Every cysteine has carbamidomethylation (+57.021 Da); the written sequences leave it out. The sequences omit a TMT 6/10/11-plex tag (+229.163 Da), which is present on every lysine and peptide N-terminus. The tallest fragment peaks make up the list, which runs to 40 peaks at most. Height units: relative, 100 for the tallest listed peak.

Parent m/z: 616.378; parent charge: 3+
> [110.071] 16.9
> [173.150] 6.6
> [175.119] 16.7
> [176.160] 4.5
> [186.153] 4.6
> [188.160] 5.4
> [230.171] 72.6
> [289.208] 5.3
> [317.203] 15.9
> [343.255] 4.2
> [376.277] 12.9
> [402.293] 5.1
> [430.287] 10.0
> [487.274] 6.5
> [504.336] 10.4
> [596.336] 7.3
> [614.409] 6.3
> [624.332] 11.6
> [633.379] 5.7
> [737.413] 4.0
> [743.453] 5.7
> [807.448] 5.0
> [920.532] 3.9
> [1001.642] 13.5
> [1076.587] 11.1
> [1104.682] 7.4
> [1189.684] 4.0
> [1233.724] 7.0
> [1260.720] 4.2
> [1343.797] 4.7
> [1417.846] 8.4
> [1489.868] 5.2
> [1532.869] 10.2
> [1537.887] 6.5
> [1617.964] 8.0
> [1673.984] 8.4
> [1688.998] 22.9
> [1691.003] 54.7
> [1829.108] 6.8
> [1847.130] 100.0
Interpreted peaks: {"intact tag": 230.17, "a1": 289.21, "b1": 317.20, "y1": 376.28, "a2": 402.29, "b2": 430.29, "y2": 504.34, "b4": 614.41, "y3": 633.38, "b5": 743.45, "y5": 1104.68, "y6": 1233.72, "b8": 1343.80, "y8": 1417.85, "p": 1847.13}
Assignment: SIAIENKEQK
ID confidence: confident, 99%
Modified residues: only the fixed ones; Calculated mass: 1846.1132 Da; Share of listed intensity explained: 52%; Protein match: Zinc finger protein 281 (ZNF281, Q9Y2X9); Location: 410-419; Taxon: Homo sapiens

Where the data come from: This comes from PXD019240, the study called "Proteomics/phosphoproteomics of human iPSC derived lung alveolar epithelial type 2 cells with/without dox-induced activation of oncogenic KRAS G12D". The analysed material came from Homo sapiens. The sample: strain: iPSC line with NKX2-1 GFP and SFTPC tdTomato reporters; material: iPSC-derived alveolar epithelial type 2 cells; genotype: doxycycline-inducible KRAS G12D in AAVS1; extract: whole proteome; tmt mix: doxycycline vs vehicle. Cleaved with trypsin. The instrument was Q Exactive HF-X. Where isotope peaks gave a fragment's charge, it was converted to its singly charged m/z.